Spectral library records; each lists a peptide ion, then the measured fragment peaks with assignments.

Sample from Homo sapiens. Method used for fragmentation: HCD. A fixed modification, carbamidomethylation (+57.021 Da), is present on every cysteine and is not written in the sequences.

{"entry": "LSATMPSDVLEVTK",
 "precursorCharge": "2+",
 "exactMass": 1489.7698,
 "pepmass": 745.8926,
 "Mz": [183.1129, 201.1234, 211.1074, 217.1372, 219.1497, 229.1184, 239.1394, 242.1138, 244.1303, 248.1595, 254.1498, 260.1241, 286.1221, 300.1203, 310.1758, 347.2294, 349.1713, 355.1439, 355.1975, 358.1758, 362.1710, 373.1545, 373.2077, 376.1867, 391.1655, 393.2146, 399.1864, 410.2406, 411.2253, 428.2521, 429.2482, 441.2135, 468.2290, 476.2664, 486.2395, 494.2694, 504.2492, 512.2706, 559.7912, 589.3586, 641.3142, 673.3512, 688.4235, 722.3785, 740.3866, 788.3761, 841.4185, 848.4383, 890.4855, 901.4628, 969.5281, 987.5349, 1016.4882, 1031.4968, 1059.5392, 1060.5358, 1082.0280, 1115.5457, 1118.5786, 1145.0476, 1219.6238, 1262.6156, 1290.6555, 1377.7046],
 "rel_int": [8, 15, 3, 2, 5, 7, 1, 8, 2, 2, 8, 6, 1, 4, 3, 3, 1, 3, 11, 3, 3, 7, 5, 4, 4, 4, 5, 5, 3, 7, 3, 1, 3, 4, 7, 13, 2, 3, 3, 5, 8, 17, 5, 3, 9, 5, 4, 3, 4, 4, 3, 100, 15, 3, 1, 3, 10, 7, 14, 3, 12, 4, 5, 3],
 "ann": ["b2-H2O", "b2", "int(EV-H2O)", "", "", "int(EV)", "", "int(SAT-H2O)", "", "y2", "b3-H2O", "int(SAT)", "", "int(PSD)", "", "y3", "", "", "b4-H2O", "", "", "", "b4", "", "int(SATM)", "", "int(PSDV)", "", "", "", "", "", "", "y4", "b5-H2O", "y9++", "b5", "int(PSDVL)", "y10++", "y5", "int(PSDVLE)", "", "y6", "", "", "", "", "", "y8", "", "y9-H2O", "y9", "", "", "", "", "", "", "y10", "", "y11", "", "y12", "y13"]}
Probability correct: 0.99

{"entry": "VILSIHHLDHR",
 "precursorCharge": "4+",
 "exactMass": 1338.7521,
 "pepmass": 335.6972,
 "Mz": [110.0723, 120.0816, 125.1079, 128.1073, 129.1036, 136.0764, 160.5079, 166.0627, 173.1192, 173.1300, 173.7996, 175.1200, 183.1145, 185.1660, 193.0986, 199.1819, 201.1247, 213.1612, 213.9937, 221.0939, 223.1568, 227.1759, 251.1524, 255.9926, 271.0157, 275.1266, 292.6999, 294.1687, 294.9541, 300.7643, 302.1629, 305.9932, 312.1797, 320.1738, 338.1849, 339.1790, 347.2256, 348.1700, 366.1792, 376.5458, 407.7093, 419.2054, 427.2079, 447.2489, 451.2681, 464.2550, 475.2428, 503.2392, 507.7679, 512.7593, 540.3012, 541.2934, 564.3112, 580.5646, 677.3519, 703.3539, 759.9245, 816.4312, 935.4989, 969.5446],
 "rel_int": [28, 2, 2, 1, 2, 2, 1, 2, 1, 16, 1, 26, 2, 27, 15, 20, 4, 7, 3, 4, 2, 3, 7, 3, 2, 4, 2, 4, 4, 2, 2, 46, 100, 13, 16, 14, 2, 4, 9, 2, 31, 2, 4, 4, 3, 4, 4, 15, 36, 3, 14, 4, 9, 3, 38, 19, 3, 7, 3, 2],
 "ann": ["imm. H", "", "", "", "", "", "", "", "", "int(LS-CO)", "", "y1", "int(LS-H2O)", "a2", "", "int(IL-CO)", "int(LS)", "b2", "", "", "int(IH-CO)", "int(IL)", "int(IH)", "", "", "int(HH)", "", "y2-H2O", "", "", "", "", "y2", "int(SIH-H2O)", "int(SIH)", "y5++", "", "", "int(HLD)", "y9+++", "y6++", "", "y3", "", "int(LSIH)", "y7++", "int(SIHH)", "int(HHLD)", "y8++", "", "", "", "y9++", "", "y5", "", "", "", "", ""]}
Probability correct: 0.99

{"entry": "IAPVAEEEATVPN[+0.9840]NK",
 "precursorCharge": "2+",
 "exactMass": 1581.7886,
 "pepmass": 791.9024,
 "Mz": [147.1123, 157.1335, 169.1333, 185.1279, 197.1273, 201.1228, 227.1019, 242.1494, 261.1544, 267.3697, 268.1650, 282.1799, 353.2523, 373.2064, 381.2472, 397.2063, 438.1992, 452.2772, 455.2250, 456.2098, 473.2344, 526.2469, 560.4006, 560.4966, 572.3008, 631.2610, 655.2946, 656.3113, 673.3481, 690.8287, 699.8391, 712.3163, 726.3348, 733.3439, 735.3487, 740.3199, 742.3546, 744.3902, 774.3015, 809.3704, 814.3802, 839.4145, 870.3644, 873.4315, 874.4471, 889.3677, 908.4401, 909.4300, 926.4479, 927.4359, 960.3815, 993.4820, 1002.4678, 1083.4971, 1089.4425, 1111.4900, 1131.5150, 1202.5472, 1242.4985, 1273.5580, 1302.6224, 1344.5723, 1398.6860, 1399.6560],
 "rel_int": [4, 3, 26, 8, 17, 4, 3, 4, 15, 3, 15, 7, 3, 18, 3, 9, 4, 3, 3, 4, 100, 5, 13, 5, 9, 3, 10, 3, 10, 4, 49, 4, 8, 3, 4, 3, 47, 11, 3, 13, 3, 4, 3, 12, 4, 3, 15, 5, 5, 4, 7, 5, 14, 3, 4, 17, 17, 35, 3, 9, 9, 15, 8, 5],
 "ann": ["y1", "a2", "int(PV-CO)", "b2", "int(PV)", "int(TV)", "", "", "y2", "", "int(APV)", "b3", "a4", "", "b4", "int(PVAE)", "", "", "y4-H2O", "y4-NH3", "y4", "int(PVAEE)", "", "", "y5", "", "int(PVAEEE)", "", "y6", "y13-H2O++", "y13++", "", "", "", "y14++", "", "", "y7", "", "", "", "b8", "", "y8", "", "", "", "", "", "", "", "b10-H2O", "y9", "", "", "", "y10", "y11", "", "", "", "", "y13", ""]}
Probability correct: 0.90
Runners-up: IAPVAEEEATVPNN[+0.9840]K (prob. 0.05)